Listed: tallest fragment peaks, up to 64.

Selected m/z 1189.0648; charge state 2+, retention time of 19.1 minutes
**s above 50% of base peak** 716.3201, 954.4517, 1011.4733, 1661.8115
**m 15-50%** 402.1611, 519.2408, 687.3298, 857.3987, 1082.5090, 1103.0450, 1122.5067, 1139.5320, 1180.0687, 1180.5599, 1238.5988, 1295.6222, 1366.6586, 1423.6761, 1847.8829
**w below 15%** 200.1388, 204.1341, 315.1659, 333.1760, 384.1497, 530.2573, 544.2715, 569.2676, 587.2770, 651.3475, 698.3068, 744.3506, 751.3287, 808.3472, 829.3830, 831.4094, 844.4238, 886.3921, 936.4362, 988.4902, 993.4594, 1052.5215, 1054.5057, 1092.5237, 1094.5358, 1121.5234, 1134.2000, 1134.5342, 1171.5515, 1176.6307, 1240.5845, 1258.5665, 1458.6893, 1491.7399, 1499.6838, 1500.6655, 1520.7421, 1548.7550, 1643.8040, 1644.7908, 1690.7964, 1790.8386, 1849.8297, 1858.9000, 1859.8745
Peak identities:
204.13 y2
333.18 y3
519.24 y5
687.33 y7
744.35 y8
857.40 y9
954.45 y10
1011.47 y11
1295.62 y14
1491.74 y16
1548.76 y17
1661.81 y18
831.41 y18++
1790.84 y19
1847.88 y20
988.49 y21++
1052.52 y23++
1103.05 y24++
402.16 b5
530.26 b6
587.28 b7
716.32 b8
886.39 b10
1082.51 b12
1139.53 b13
1238.60 b14
1366.66 b15
1423.68 b16
1520.74 b17
1690.80 b19
1858.90 b21
315.17 y3-H2O
936.44 y10-H2O
993.46 y11-H2O
1643.80 y18-H2O
1644.79 y18-NH3
1094.54 y24-NH3++
384.15 b5-H2O
569.27 b7-H2O
698.31 b8-H2O
1121.52 b13-H2O
1122.51 b13-NH3
1180.07 parent-H2O++
1180.56 parent-NH3++
200.14 int. AK
Proposed peptide: GDTGAKGEP(ox)GPVGVQGPP(ox)GPAGEEGK
How sure: probable
PTMs: oxidation on P9 and oxidation on P18
Monoisotopic mass: 2376.1193 Da
Precursor error: -1.8 ppm
Cleavages seen: 19 of 25
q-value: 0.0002
Measured neutral mass: 2376.115 Da
Order not shown by the fragments: G1-D2, G4-A5, P11-V12, P20-A21, G22-E23, G25-K26

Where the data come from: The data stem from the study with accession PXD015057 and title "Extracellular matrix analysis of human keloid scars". Origin (species): Homo sapiens. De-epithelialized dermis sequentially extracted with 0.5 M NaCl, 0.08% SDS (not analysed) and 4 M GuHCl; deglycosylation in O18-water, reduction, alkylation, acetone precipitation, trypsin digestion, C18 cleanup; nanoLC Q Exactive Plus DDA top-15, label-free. Conditions of this sample: material: dermis (de-epithelialized skin); extract: 4 M guanidine hydrochloride (integral ECM fraction). The proteins had been digested by trypsin.